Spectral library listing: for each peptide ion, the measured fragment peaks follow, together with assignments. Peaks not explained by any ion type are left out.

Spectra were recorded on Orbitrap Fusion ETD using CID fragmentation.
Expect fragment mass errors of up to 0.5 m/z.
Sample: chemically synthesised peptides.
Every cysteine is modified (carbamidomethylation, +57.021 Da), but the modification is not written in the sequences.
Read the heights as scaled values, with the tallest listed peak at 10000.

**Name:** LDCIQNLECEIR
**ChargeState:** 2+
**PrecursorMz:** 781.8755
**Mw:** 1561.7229
mass, norm. int., Ion
389.3, 966, b3
577.3, 1837, y4
630.3, 867, b5
706.4, 4021, y5
707.4, 1963, y5 13C
725.5, 1061, y11^2+
744.5, 937, b6
772.6, 10000, precursor-H2O^2+
819.4, 1240, y6
857.5, 1316, b7
933.5, 2671, y7
934.6, 1224, y7 13C
1061.5, 2532, y8
1062.6, 818, y8 13C
1388.6, 1047, b11
Match confidence: high, 99%